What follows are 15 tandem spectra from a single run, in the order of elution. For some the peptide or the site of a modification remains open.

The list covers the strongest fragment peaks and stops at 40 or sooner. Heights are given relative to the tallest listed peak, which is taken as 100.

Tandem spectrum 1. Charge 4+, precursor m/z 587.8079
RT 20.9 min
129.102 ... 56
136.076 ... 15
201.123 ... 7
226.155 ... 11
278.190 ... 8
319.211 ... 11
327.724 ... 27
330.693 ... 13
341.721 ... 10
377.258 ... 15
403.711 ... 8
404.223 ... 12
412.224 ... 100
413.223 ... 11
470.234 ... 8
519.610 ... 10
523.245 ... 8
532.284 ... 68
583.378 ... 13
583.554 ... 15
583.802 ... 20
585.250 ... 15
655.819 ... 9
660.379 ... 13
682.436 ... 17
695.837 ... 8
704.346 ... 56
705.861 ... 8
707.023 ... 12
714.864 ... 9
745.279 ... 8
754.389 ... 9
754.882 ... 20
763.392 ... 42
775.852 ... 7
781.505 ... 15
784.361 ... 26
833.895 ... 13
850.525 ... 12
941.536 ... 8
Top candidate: QRKAVVVC(cam)PKDEDYKQRTQ [99%]
Theoretical neutral mass: 2347.2067 Da | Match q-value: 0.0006 | Protein: Heterogeneous nuclear ribonucleoprotein U (HNRNPU, Q00839) | Cleavage: one end was not made by the enzyme
Ions assigned: 404.223 is y3, 532.284 is y4, 660.379 is y5, 330.693 is y5^2, 412.224 is y6^2, 655.819 is y10^2, 704.346 is y11^2, 784.361 is y12^2, 523.245 is y12^3, 833.895 is y13^2, 682.436 is b6, 341.721 is b6^2, 781.505 is b7, 941.536 is b8, 763.392 is b13^2, 403.711 is y6-NH3^2, 695.837 is y11-NH3^2, 775.852 is y12-NH3^2, 754.389 is b13-H2O^2, 754.882 is b13-NH3^2, 583.554 is precursor-NH3^4, 226.155 is internal PK, 585.250 is internal PKDED, 136.076 is Imm-Y, 583.802 is precursor-NH3^4 M+1

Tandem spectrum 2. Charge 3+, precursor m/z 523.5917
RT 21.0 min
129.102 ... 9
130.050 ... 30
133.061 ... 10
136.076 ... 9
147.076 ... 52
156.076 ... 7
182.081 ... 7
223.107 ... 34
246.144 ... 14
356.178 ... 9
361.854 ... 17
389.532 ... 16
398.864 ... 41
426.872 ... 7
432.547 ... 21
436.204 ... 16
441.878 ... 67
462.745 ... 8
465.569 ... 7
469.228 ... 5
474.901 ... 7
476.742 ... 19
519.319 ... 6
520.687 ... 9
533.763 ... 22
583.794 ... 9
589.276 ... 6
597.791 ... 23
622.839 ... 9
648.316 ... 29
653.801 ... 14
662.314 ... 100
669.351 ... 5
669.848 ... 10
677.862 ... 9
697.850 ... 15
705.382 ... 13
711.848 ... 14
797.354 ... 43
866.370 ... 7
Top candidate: RRMEELHNQEVQ [90%]
Theoretical neutral mass: 1567.7525 Da | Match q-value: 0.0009 | Protein: Non-POU domain-containing octamer-binding protein (NONO, Q15233) | Cleavage: one end was not made by the enzyme
Ions assigned: 147.076 is y1, 246.144 is y2, 476.742 is b7^2, 533.763 is b8^2, 597.791 is b9^2, 662.314 is b10^2, 711.848 is b11^2, 130.050 is y1-NH3, 589.276 is b9-NH3^2, 653.801 is b10-NH3^2

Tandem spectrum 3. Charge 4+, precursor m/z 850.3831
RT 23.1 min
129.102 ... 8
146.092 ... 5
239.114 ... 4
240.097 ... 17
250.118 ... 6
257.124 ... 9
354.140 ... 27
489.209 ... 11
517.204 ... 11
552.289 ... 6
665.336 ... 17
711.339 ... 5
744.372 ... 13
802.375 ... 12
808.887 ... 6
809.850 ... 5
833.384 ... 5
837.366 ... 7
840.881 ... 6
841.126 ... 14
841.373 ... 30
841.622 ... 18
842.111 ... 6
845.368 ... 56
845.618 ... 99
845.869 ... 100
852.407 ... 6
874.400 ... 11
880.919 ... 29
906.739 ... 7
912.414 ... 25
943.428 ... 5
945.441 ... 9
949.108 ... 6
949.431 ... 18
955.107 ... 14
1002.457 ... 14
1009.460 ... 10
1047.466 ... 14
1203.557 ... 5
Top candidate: QQNYQNSESGEKNEGSESAPEGQAQQRRPY at M+2 [98%]
Theoretical neutral mass: 3395.4999 Da | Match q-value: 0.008 | Protein: Y-box-binding protein 1 (YBX1, P67809)
Ions assigned: 552.289 is y9^2, 665.336 is y11^2, 744.372 is y13^2, 808.887 is y14^2, 852.407 is y15^2, 880.919 is y16^2, 945.441 is y17^2, 1002.457 is y18^2, 711.339 is y19^3, 802.375 is y22^3, 874.400 is y24^3, 912.414 is y25^3, 955.107 is y26^3, 1009.460 is y27^3, 1047.466 is y28^3, 257.124 is b2, 239.114 is b2-H2O, 240.097 is b2-NH3, 354.140 is b3-NH3, 517.204 is b4-NH3, 845.618 is precursor-NH3^4, 845.869 is precursor-NH3^4 M+1

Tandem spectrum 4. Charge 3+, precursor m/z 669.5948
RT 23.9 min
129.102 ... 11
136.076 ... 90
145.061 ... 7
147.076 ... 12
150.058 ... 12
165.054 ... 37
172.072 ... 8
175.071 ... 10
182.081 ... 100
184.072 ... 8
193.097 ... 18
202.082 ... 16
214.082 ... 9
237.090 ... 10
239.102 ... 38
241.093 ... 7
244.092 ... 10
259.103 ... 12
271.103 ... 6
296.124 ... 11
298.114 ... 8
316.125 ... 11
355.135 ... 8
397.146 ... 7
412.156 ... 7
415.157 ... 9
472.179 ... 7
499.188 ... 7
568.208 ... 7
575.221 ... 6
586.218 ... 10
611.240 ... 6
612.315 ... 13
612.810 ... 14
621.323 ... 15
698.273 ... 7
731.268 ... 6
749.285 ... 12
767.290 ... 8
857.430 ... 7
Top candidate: SSGGGSGGGYGNQDQSGGGGSGGY [90%]
Theoretical neutral mass: 2005.7634 Da | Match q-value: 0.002 | Protein: RNA-binding protein FUS (FUS, P35637) | Cleavage: one end was not made by the enzyme
Ions assigned: 182.081 is y1, 239.102 is y2, 296.124 is y3, 611.240 is y8, 698.273 is y9, 175.071 is b2, 767.290 is b10, 214.082 is b3-H2O, 271.103 is b4-H2O, 415.157 is b6-H2O, 472.179 is b7-H2O, 586.218 is b9-H2O, 749.285 is b10-H2O, 147.076 is a2, 145.061 is internal SG, 172.072 is internal GN, 184.072 is internal SGG-H2O, 202.082 is internal SGG, 244.092 is internal QD, 259.103 is internal SGGG, 136.076 is Imm-Y

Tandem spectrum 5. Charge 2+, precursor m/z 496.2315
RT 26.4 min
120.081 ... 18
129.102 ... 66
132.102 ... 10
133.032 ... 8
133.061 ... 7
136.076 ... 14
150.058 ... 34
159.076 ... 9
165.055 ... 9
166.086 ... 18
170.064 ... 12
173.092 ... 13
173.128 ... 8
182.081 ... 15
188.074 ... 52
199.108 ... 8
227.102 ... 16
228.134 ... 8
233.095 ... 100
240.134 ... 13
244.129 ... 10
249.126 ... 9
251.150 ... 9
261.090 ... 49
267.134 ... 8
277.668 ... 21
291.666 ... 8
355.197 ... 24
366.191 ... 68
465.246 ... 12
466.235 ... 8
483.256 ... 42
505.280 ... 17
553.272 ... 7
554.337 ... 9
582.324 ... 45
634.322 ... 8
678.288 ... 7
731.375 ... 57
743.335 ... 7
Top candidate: MEPEKQVM [99%]
Theoretical neutral mass: 990.4514 Da | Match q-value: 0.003 | Protein: Leucine--tRNA ligase, cytoplasmic (LARS1, Q9P2J5) | Cleavage: one end was not made by the enzyme
Ions assigned: 150.058 is y1, 249.126 is y2, 505.280 is y4, 634.322 is y5, 731.375 is y6, 366.191 is y6^2, 261.090 is b2, 743.335 is b6, 233.095 is a2, 199.108 is internal EP-CO, 227.102 is internal EP, 228.134 is internal QV, 355.197 is internal PEK, 483.256 is internal PEKQ, 582.324 is internal PEKQV

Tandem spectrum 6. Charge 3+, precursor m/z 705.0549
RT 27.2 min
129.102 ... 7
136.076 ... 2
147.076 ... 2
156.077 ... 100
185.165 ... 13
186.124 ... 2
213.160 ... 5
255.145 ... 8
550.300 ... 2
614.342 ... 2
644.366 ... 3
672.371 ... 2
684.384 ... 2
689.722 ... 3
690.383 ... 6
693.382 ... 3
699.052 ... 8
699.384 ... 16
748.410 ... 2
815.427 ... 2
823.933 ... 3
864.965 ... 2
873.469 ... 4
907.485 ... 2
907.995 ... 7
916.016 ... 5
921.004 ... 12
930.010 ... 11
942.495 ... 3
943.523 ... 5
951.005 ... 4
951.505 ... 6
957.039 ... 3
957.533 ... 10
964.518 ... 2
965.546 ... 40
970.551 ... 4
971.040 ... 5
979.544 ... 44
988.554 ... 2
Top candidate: VIYIERVQREKANGTTVH [60%]; other [40%]
Ions assigned: 156.077 is y1, 255.145 is y2, 748.410 is y13^2, 951.005 is y16^2, 213.160 is b2, 930.010 is b16^2, 979.544 is b17^2, 942.495 is y16-NH3^2, 921.004 is b16-H2O^2, 185.165 is a2, 699.052 is precursor-H2O^3, 699.384 is precursor-NH3^3, 136.076 is Imm-Y, 951.505 is y16^2 M+1

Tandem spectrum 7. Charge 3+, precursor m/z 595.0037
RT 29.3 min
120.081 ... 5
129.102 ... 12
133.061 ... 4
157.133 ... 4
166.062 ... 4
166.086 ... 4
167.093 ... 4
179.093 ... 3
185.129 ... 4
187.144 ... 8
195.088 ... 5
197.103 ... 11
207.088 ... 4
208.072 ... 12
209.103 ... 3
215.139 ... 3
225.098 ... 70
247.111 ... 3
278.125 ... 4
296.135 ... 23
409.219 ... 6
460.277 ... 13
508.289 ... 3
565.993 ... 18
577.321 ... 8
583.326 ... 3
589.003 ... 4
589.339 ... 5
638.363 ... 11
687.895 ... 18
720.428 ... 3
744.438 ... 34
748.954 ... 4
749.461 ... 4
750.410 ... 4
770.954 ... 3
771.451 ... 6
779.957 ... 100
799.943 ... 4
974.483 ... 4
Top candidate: SHALVAGIDRYPRKVT [90%]
Theoretical neutral mass: 1781.9901 Da | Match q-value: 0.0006 | Protein: Large ribosomal subunit protein eL27 (RPL27, P61353) | Cleavage: one end was not made by the enzyme
Ions assigned: 460.277 is y7^2, 638.363 is y11^2, 687.895 is y12^2, 744.438 is y13^2, 779.957 is y14^2, 565.993 is y15^3, 225.098 is b2, 296.135 is b3, 409.219 is b4, 508.289 is b5, 770.954 is y14-H2O^2, 207.088 is b2-H2O, 278.125 is b3-H2O, 197.103 is a2, 589.003 is precursor-H2O^3, 157.133 is internal AL-CO, 185.129 is internal AL, 209.103 is internal HA, 589.339 is precursor-H2O^3 M+1, 771.451 is y14-H2O^2 M+1

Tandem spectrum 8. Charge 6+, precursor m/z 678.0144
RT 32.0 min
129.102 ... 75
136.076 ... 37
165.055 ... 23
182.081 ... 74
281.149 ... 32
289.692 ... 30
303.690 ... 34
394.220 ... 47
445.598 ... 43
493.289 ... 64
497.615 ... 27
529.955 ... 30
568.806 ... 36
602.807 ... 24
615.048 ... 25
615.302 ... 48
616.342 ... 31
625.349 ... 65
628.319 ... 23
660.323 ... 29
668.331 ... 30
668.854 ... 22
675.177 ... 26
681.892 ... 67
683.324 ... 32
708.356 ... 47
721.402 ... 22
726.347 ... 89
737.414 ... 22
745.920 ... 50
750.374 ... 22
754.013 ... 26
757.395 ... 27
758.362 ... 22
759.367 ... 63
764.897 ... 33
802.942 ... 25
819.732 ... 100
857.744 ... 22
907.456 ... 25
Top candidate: KQHVIDGEKTIIQNPTDQQKKDHEKAEFEVHEVY at M+2 [90%]
Theoretical neutral mass: 4060.0290 Da | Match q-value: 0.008 | Protein: Proliferation-associated protein 2G4 (PA2G4, Q9UQ80)
Ions assigned: 182.081 is y1, 281.149 is y2, 819.732 is y20^3, 857.744 is y21^3, 394.220 is b3, 493.289 is b4, 303.690 is b5^2, 721.402 is b6, 907.456 is b8, 568.806 is b10^2, 625.349 is b11^2, 681.892 is b12^2, 745.920 is b13^2, 497.615 is b13^3, 802.942 is b14^2, 616.342 is b11-H2O^2, 737.414 is b13-NH3^2, 136.076 is Imm-Y

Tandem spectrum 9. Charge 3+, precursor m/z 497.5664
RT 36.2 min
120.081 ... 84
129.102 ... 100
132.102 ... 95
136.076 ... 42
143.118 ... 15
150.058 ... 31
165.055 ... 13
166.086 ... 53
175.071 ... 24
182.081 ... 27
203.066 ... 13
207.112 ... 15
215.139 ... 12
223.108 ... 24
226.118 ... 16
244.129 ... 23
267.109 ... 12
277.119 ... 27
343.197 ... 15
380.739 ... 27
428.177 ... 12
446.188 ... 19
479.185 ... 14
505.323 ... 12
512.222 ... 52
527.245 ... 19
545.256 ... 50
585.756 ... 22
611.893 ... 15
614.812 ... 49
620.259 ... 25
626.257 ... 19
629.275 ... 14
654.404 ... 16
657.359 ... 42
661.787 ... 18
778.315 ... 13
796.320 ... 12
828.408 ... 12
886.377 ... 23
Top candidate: DSDKVPDEHFSTL at M+1 [99%]
Theoretical neutral mass: 1488.6733 Da | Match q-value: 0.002 | Protein: Protein cholesin (CHLSN, Q9BRJ6)
Ions assigned: 132.102 is y1, 203.066 is b2, 446.188 is b4, 545.256 is b5, 886.377 is b8, 512.222 is b9^2, 585.756 is b10^2, 629.275 is b11^2, 215.139 is y2-H2O, 428.177 is b4-H2O, 527.245 is b5-H2O, 175.071 is a2, 244.129 is internal DK, 267.109 is internal EH, 343.197 is internal DKV, 479.185 is internal PDEH, 626.257 is internal PDEHF, 120.081 is Imm-F

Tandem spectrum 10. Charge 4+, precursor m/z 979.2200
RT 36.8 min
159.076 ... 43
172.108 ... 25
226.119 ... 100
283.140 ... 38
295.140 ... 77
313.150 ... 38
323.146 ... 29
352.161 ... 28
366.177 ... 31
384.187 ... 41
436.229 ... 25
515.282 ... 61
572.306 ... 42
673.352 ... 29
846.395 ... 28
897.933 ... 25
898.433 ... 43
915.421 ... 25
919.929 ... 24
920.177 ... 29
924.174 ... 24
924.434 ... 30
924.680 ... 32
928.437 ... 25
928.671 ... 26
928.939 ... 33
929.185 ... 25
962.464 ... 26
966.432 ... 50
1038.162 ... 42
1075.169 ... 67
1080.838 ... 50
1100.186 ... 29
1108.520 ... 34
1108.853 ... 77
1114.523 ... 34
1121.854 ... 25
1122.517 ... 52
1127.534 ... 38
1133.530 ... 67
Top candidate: QGHLQEESGPPPESMPKMPPRTPAEASSTGQTGPQSAL at M+1 [60%]; other [40%]
Ions assigned: 515.282 is y5, 572.306 is y6, 673.352 is y7, 1133.530 is y12, 898.433 is y35^4, 323.146 is b3, 436.229 is b4, 966.432 is b9, 915.421 is b17^2, 1038.162 is b30^3, 1080.838 is b31^3, 1114.523 is b32^3, 283.140 is internal GPQ, 295.140 is internal PQS-H2O, 313.150 is internal PQS, 384.187 is internal QTGP

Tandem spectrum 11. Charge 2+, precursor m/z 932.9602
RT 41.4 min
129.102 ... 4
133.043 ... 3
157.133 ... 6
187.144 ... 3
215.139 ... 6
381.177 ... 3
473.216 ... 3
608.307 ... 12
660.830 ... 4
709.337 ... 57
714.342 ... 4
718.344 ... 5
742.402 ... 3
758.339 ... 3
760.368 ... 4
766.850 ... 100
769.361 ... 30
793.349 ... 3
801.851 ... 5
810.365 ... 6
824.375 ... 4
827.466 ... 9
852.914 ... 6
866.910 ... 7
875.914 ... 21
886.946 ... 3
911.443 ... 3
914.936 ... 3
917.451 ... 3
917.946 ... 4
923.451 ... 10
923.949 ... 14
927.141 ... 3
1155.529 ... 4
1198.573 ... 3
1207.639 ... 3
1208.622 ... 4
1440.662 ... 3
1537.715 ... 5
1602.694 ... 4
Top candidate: AIC(cam)GAIRRMGESDDSIL at M+1 [98%]
Theoretical neutral mass: 1862.8979 Da | Protein: Small ribosomal subunit protein eS21 (RPS21, P63220)
Ions assigned: 473.216 is b5, 742.402 is b7, 608.307 is b11^2, 709.337 is b13^2, 766.850 is b14^2, 810.365 is b15^2, 866.910 is b16^2, 1198.573 is b11-NH3, 758.339 is b14-NH3^2, 1602.694 is b15-NH3, 801.851 is b15-NH3^2, 157.133 is a2, 923.451 is precursor-H2O^2, 923.949 is precursor-NH3^2, 133.043 is Imm-C(cam)

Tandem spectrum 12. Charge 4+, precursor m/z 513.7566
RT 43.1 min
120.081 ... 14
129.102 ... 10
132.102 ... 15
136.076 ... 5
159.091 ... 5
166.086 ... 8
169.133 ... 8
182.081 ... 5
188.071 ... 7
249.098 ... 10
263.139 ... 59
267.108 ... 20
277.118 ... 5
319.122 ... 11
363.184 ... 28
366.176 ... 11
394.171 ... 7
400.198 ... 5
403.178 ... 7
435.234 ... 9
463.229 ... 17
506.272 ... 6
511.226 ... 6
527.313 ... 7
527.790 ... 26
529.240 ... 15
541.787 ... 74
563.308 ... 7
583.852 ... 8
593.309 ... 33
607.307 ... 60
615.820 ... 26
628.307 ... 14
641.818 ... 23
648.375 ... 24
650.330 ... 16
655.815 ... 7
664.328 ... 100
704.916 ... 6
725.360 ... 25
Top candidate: C(cam)WPRVRGVAMNPVEHPF [99%]
Theoretical neutral mass: 2050.9982 Da | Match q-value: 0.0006 | Protein: Large ribosomal subunit protein uL2 (RPL8, P62917) | Cleavage: one end was not made by the enzyme
Ions assigned: 166.086 is y1, 263.139 is y2, 400.198 is y3, 529.240 is y4, 628.307 is y5, 725.360 is y6, 363.184 is y6^2, 506.272 is b8^2, 541.787 is b9^2, 607.307 is b10^2, 664.328 is b11^2, 511.226 is y4-H2O, 655.815 is b11-NH3^2, 319.122 is a2, 249.098 is internal EH-H2O, 267.108 is internal EH, 366.176 is internal VEH, 463.229 is internal PVEH, 120.081 is Imm-F, 159.091 is Imm-W

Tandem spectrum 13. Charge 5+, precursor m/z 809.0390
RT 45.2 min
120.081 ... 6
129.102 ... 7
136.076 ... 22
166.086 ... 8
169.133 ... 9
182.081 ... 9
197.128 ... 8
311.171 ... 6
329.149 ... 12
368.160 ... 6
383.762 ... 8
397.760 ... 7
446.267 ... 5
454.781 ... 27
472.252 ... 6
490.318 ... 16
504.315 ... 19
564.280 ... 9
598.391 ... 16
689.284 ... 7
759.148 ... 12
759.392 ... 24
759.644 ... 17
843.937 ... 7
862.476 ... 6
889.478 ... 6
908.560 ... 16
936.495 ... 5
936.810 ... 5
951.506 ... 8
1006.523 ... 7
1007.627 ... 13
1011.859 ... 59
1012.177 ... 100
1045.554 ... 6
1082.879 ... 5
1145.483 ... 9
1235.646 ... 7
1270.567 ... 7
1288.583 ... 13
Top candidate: KKEVIPVNVPEAQEEMKEVAKHPKNPEVGLKPVWY at M+1 [85%]; other [15%]
Theoretical neutral mass: 4039.1605 Da | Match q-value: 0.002 | Protein: Bifunctional glutamate/proline--tRNA ligase (EPRS1, P07814)
Ions assigned: 182.081 is y1, 368.160 is y2, 564.280 is y4, 862.476 is y7, 936.495 is y24^3, 1011.859 is y26^3, 1082.879 is y28^3, 129.102 is b2^2, 598.391 is b5, 397.760 is b7^2, 908.560 is b8, 454.781 is b8^2, 1007.627 is b9, 504.315 is b9^2, 446.267 is b8-NH3^2, 169.133 is internal PV-CO, 197.128 is internal PV, 311.171 is internal PVN, 136.076 is Imm-Y

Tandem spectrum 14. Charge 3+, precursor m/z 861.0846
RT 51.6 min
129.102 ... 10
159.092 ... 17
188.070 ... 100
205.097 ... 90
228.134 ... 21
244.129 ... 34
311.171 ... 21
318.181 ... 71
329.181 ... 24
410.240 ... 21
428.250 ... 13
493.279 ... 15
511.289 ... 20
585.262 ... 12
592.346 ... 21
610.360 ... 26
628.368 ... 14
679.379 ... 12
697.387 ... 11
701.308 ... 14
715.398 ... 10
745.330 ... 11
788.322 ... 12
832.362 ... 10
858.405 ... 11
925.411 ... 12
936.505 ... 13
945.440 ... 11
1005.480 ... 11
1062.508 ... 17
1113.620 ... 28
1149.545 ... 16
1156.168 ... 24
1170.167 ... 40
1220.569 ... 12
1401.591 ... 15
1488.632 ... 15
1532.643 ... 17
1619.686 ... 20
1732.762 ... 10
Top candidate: LNTVTVSP(ox)DGSLC(cam)ASGGKDGQAMLW at M+1 [90%]
Theoretical neutral mass: 2579.1996 Da | Protein: Small ribosomal subunit protein RACK1 (RACK1, P63244)
Ions assigned: 205.097 is y1, 318.181 is y2, 1005.480 is y9, 1062.508 is y10, 1149.545 is y11, 1220.569 is y12, 228.134 is b2, 329.181 is b3, 428.250 is b4, 628.368 is b6, 715.398 is b7, 311.171 is b3-H2O, 410.240 is b4-H2O, 511.289 is b5-H2O, 610.360 is b6-H2O, 697.387 is b7-H2O, 244.129 is internal KD, 159.092 is Imm-W

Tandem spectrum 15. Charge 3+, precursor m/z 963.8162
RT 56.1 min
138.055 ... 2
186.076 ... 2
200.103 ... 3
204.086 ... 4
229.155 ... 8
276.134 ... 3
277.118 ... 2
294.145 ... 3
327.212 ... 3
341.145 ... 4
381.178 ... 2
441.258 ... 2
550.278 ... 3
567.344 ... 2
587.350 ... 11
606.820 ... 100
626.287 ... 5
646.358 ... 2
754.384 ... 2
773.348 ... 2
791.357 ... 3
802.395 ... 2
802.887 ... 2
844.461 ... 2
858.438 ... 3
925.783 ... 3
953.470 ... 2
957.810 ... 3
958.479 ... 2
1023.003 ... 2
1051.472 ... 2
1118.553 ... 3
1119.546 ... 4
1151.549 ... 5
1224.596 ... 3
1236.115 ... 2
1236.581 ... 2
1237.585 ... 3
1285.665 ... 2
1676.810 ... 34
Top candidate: VARNPPGFAFVEFEDPRDAADAVREL at M+1 [90%]
Theoretical neutral mass: 2887.4253 Da | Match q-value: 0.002 | Protein: Serine/arginine-rich splicing factor 3 (SRSF3, P84103)
Ions assigned: 587.350 is y5, 844.461 is y8, 606.820 is y11^2, 802.395 is y14^2, 1224.596 is y22^2, 327.212 is b3, 441.258 is b4, 1285.665 is b12, 1676.810 is b15, 1023.003 is b18^2, 1151.549 is b21^2, 1236.581 is b23^2, 1118.553 is y20-H2O^2, 957.810 is precursor-NH3^3, 276.134 is internal GFA, 277.118 is internal EF, 626.287 is internal PRDAAD

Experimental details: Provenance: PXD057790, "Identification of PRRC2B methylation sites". The sample under study is from Homo sapiens. The study asks whether arginines in the RG-rich regions of the human RNA-binding protein PRRC2B are methylated. HA-tagged PRRC2B was immunoprecipitated from transfected HEK 293T cells, digested with chymotrypsin and analysed by LC-MS/MS to map methylated arginines. Experimental condition: strain: HEK 293T; extract: chymotrypsin digest. Proteins were cut into peptides with chymotrypsin. Recorded with HCD fragmentation (instrument: Q Exactive).